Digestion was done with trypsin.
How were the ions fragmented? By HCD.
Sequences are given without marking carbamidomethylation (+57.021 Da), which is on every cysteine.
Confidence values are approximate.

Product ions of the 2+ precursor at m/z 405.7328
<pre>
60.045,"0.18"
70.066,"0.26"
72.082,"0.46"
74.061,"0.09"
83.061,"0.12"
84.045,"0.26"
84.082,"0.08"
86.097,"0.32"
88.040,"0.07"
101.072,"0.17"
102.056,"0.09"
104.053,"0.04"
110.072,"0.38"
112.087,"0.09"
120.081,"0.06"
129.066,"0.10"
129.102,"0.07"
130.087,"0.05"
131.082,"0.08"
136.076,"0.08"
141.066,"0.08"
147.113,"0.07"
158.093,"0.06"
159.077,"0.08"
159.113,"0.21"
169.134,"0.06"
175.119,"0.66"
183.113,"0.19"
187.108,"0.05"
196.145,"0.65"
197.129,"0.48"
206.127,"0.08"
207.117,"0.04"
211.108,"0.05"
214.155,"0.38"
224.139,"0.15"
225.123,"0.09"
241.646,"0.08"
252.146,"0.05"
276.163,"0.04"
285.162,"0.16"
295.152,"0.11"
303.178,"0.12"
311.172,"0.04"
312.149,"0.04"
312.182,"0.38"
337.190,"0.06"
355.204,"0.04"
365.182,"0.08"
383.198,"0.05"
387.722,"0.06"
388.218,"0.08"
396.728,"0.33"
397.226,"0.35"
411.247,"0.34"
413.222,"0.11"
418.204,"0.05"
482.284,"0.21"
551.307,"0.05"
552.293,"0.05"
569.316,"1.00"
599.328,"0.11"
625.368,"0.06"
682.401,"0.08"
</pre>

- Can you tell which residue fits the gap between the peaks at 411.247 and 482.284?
  Gap of 71.037 observed, consistent with residue mass 71.037 for alanine (A).

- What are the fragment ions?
  569.316: y5 | 175.119: y1 | 72.082: imm. V | 110.072: imm. H | 312.182: y2 | 214.155: a2 | 411.247: y3 | 396.728: precursor-H2O++ | 86.097: imm. L/I | 84.045: imm. Q-NH3 | 482.284: y4 | 60.045: imm. S | 101.072: a1 | 285.162: y5++ | 224.139: b2-H2O | 295.152: y2-NH3 | 112.087: imm. R-NH3 | 225.123: b2-NH3 | 682.401: y6 | 141.066: int SA-H2O | 159.077: int SA | 131.082: int SA-CO | 241.646: y4++ | 158.093: y1-NH3 | 552.293: y5-NH3 | 551.307: y5-H2O | 311.172: b3-H2O

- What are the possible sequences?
  QLSAVHR (almost certain)

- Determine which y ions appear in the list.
  y1, y2, y3, y4, y5 and y6.

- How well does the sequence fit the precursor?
  The m/z should be 405.7327 in theory, so the error is +0.3 ppm.